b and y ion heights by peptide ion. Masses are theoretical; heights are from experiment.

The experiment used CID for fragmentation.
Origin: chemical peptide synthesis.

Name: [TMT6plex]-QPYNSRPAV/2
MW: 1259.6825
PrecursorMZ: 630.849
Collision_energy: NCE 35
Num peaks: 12
286.1761 5 y3
358.2288 42 b1
488.2641 47 b6++
529.3093 3 y5
572.3090 10 b8++
618.3448 7 b3
643.3522 2 y6
732.3878 8 b4
806.4155 3 y7
819.4199 5 b5
903.4683 100 y8
975.5209 3 b6

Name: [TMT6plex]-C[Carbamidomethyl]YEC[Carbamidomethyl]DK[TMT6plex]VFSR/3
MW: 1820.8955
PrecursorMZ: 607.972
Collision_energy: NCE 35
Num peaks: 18
175.1190 1 y1
262.1510 1 y2
390.2009 2 b1
409.2194 4 y3
433.2765 100 y5++
490.7899 7 y6++
508.2878 6 y4
553.2642 8 b2
570.8053 36 y7++
635.3266 3 y8++
657.8148 23 b6++
682.3068 14 b3
707.3490 18 b7++
716.8583 13 y9++
780.8832 11 b8++
824.3992 30 b9++
865.5457 2 y5
957.3644 31 b5

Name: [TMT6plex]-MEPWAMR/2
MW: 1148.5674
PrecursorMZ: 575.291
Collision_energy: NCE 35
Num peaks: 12
175.1190 12 y1
306.1594 3 y2
361.2107 16 b1
377.1966 5 y3
490.2533 95 b2
563.2759 3 y4
587.3060 8 b3
660.3286 100 y5
773.3854 31 b4
789.3712 20 y6
844.4225 62 b5
975.4630 32 b6

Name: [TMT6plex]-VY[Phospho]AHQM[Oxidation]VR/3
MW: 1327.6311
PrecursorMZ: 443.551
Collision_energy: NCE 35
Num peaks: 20
175.1190 20 y1
211.1150 1 y3++
274.1874 10 y2
275.1443 5 y4++
329.2386 9 b1
343.6738 27 y5++
379.1923 4 y6++
390.6858 100 b4++
421.2228 38 y3
454.7151 27 b5++
500.7072 5 y7++
528.2328 37 b6++
549.2814 58 y4
572.2683 5 b2
577.7670 34 b7++
643.3054 16 b3
686.3403 4 y5
757.3774 1 y6
780.3643 13 b4
908.4229 1 b5

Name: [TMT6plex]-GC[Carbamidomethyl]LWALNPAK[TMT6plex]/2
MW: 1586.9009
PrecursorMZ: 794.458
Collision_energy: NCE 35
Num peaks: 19
287.1917 7 b1
376.2757 55 y1
386.2499 2 y5++
447.3128 26 y2
544.3656 97 y3
560.3064 31 b3
571.3502 2 y8++
651.3655 2 y9++
658.4086 62 y4
746.3857 56 b4
771.4926 49 y5
817.4228 56 b5
842.5297 49 y6
930.5069 54 b6
1028.6090 41 y7
1044.5498 100 b7
1141.6931 14 y8
1212.6396 20 b9
1301.7238 4 y9

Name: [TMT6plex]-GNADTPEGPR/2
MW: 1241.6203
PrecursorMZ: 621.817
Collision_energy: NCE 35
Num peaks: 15
287.1917 1 b1
329.1932 24 y3
401.2346 3 b2
458.2358 1 y4
472.2717 2 b3
555.2885 5 y5
587.2986 100 b4
656.3362 76 y6
688.3463 10 b5
771.3632 2 y7
842.4003 2 y8
914.4417 26 b7
956.4432 1 y9
971.4631 4 b8
1068.5159 2 b9

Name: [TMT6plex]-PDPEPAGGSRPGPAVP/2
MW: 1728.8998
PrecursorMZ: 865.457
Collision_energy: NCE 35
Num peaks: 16
442.2499 72 b2
597.3093 3 b10++
668.3453 10 b4
674.3464 1 b12++
758.3913 4 b14++
765.3980 1 b5
780.4363 1 y8
807.9255 25 b15++
836.4351 2 b6
837.4577 2 y9
894.4792 3 y10
1062.5691 21 y12
1191.6117 2 y13
1193.6112 3 b10
1288.6644 100 y14
1290.6639 4 b11

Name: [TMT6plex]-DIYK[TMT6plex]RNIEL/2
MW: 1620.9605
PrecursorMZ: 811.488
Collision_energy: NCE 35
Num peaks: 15
345.1971 7 b1
458.2812 2 b2
489.8049 1 b4++
567.8554 7 b5++
582.8505 14 y7++
621.3445 2 b3
624.8769 8 b6++
639.3926 100 y8++
644.3726 4 y5
681.4189 14 b7++
745.9402 76 b8++
978.6024 3 b4
1001.6305 2 y6
1164.6938 5 y7
1277.7778 7 y8